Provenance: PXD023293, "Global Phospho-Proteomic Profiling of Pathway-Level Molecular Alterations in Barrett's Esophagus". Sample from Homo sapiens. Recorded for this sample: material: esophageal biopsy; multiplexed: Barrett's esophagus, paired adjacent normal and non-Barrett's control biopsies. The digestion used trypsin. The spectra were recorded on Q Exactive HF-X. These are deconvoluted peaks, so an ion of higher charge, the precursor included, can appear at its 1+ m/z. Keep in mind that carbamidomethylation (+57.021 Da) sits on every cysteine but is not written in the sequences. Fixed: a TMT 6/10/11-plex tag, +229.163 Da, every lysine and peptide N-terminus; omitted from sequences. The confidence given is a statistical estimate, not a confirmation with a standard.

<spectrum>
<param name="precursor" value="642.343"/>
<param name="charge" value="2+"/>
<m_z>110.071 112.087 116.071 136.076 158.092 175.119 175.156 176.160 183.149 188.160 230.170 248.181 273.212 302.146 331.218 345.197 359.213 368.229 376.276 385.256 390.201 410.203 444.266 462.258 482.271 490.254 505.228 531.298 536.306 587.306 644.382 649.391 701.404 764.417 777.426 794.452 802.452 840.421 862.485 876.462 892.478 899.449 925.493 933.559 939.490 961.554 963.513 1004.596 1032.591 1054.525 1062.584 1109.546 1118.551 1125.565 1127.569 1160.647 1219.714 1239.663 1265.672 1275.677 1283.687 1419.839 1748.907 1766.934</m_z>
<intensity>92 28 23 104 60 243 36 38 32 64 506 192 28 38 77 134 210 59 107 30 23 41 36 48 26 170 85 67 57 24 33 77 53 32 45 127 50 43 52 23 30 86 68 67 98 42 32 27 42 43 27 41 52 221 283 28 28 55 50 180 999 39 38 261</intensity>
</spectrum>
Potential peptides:
1) DVSLGTYGSR 99%
Modifications: only the fixed ones
Chemical formula: C52[13C]4H91N14[15N]O19
Monoisotopic mass: 1282.6720 Da
Intensity explained: 41%
Taxon: Homo sapiens
Neutral mass: 1282.671 Da
Stretches of unproven order: Y7-S9
Fragment annotation: 175.119 y1 +R | 840.421 y8 | 939.490 y9 +V | 345.197 b1 +D | 444.266 b2 +V | 531.298 b3 +S | 644.382 b4 +L | 701.404 b5 +G | 802.452 b6 +T | 158.092 y1-NH3 | 302.146 y3-NH3 | 1283.687 precursor | 112.087 imm(R-NH3) | 136.076 imm(Y) | 230.170 tag ion